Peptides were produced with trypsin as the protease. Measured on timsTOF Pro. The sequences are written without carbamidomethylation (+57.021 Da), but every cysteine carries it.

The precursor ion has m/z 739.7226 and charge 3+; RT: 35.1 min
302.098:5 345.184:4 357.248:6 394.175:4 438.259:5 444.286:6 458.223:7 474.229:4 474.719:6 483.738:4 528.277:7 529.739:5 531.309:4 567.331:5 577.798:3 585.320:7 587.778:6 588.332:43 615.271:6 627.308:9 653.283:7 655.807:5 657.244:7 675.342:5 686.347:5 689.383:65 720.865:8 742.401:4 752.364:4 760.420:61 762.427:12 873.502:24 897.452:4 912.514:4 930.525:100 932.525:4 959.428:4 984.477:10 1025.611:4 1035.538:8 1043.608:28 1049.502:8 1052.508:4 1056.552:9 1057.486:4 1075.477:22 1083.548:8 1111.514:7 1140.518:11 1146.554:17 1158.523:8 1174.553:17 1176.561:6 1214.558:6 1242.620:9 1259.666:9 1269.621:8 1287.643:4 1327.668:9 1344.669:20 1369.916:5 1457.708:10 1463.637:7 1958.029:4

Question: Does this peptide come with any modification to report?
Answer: No, none.

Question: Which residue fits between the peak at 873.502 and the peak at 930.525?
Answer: Gap 57.023: glycine (G), residue mass 57.021.

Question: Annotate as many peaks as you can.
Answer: 357.248: y3, 444.286: y4, 531.309: y5, 588.332: y6, 689.383: y7, 760.420: y8, 873.502: y9, 930.525: y10, 1043.608: y11, 458.223: b8²⁺, 1075.477: b9, 1174.553: b10, 587.778: b10²⁺, 1287.643: b11, 1344.669: b12, 742.401: y8-H2O, 912.514: y10-H2O, 1025.611: y11-H2O, 567.331: b5-H2O, 897.452: b8-H2O, 1057.486: b9-H2O, 529.739: b9-NH3²⁺, 1269.621: b11-H2O, 720.865: b13-NH3²⁺, 1146.554: a10

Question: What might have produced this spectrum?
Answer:
- LKQTNNESCVLGLATGSSPIK 99%

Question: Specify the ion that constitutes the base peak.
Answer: m/z 930.525 is labelled y10, which refers to the last 10 residues (GLATGSSPIK), charge 1+.